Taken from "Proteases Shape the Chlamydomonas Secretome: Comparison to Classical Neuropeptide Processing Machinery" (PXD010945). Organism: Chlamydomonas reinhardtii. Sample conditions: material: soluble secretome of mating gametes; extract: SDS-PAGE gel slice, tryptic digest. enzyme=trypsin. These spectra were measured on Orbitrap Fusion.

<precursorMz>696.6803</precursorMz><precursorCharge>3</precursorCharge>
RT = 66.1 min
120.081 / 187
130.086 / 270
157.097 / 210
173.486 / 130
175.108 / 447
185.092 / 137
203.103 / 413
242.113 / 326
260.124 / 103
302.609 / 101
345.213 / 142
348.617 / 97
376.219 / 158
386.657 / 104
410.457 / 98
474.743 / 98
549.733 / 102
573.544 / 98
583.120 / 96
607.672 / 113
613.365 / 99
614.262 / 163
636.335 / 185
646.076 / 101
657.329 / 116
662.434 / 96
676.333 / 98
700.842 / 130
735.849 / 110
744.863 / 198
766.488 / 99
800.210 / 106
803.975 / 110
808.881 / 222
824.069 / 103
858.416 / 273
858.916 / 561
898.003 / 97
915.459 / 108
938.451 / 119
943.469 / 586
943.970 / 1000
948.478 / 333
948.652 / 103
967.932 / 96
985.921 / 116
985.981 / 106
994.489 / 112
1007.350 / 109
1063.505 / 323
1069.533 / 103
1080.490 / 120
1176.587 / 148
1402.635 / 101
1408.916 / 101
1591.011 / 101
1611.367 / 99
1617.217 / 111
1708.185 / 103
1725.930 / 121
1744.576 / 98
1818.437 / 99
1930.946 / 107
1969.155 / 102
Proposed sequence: TTGLVESSHLDPTNPYSAAK (99%)
Molecular formula: C90H142N24O33; Calculated mass: 2087.0171 Da; Observed mass: 2087.019 Da; Order taken from the database: E6-S7, P12-N14, P15-Y16, S17-K20
Ions assigned: 130.086 -> y1-NH3; 175.108 -> a2; 185.092 -> b2-H2O; 203.103 -> b2; 242.113 -> b3-H2O; 260.124 -> b3; 376.219 -> y4; 474.743 -> y9²⁺; 636.335 -> y6; 657.329 -> y12²⁺; 700.842 -> y13²⁺; 735.849 -> y14-NH3²⁺; 808.881 -> y15²⁺; 858.416 -> y16²⁺; 858.916 -> y16²⁺ iso1; 943.469 -> y18²⁺; 943.970 -> y18²⁺ iso1; 948.478 -> y9; 1063.505 -> y10; 1176.587 -> y11